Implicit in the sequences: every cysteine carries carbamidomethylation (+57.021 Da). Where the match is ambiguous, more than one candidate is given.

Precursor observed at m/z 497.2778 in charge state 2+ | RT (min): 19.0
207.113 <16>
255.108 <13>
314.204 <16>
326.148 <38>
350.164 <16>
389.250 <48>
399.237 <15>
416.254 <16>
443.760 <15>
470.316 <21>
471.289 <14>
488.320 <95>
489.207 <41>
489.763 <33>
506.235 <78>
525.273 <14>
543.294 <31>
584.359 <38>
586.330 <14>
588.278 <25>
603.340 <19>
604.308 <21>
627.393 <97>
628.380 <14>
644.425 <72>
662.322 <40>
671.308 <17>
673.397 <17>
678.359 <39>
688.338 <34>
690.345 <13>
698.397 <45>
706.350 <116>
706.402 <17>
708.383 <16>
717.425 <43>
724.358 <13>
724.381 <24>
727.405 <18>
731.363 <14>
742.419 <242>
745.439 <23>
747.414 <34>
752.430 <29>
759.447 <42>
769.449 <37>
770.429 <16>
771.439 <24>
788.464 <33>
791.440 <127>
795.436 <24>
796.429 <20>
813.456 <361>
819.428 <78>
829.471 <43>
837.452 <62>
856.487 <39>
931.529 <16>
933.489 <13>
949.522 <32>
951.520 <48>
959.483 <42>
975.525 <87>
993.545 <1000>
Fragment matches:
m/z 207.113: a2
m/z 314.204: y5-NH3^2
m/z 389.250: y3
m/z 471.289: y4-NH3
m/z 488.320: y4
m/z 489.207: b4-NH3
m/z 506.235: b4
m/z 588.278: b5-NH3
m/z 627.393: y5-NH3
m/z 644.425: y5
m/z 678.359: a6
m/z 688.338: b6-H2O
m/z 706.350: b6
m/z 742.419: y6-NH3
m/z 759.447: y6
m/z 791.440: a7
m/z 813.456: y7-NH3
m/z 819.428: b7
m/z 993.545: parent
Interpretation: YADRVTLR [99%]
PTMs: none
Calculated mass: 992.5403 Da
Precursor error: +0.7 ppm
Backbone bonds with an ion: 6 of 7
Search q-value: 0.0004
Protein's organism: Escherichia coli
Order not fixed by the main ion series: Y1-A2

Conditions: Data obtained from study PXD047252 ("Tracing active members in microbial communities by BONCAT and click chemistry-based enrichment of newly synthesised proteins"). The study's record names Saccharomyces cerevisiae and Escherichia coli str. K-12 substr. W3110. Proteins were proteolysed with trypsin. Spectra were acquired on Bruker Daltonics timsTOF series.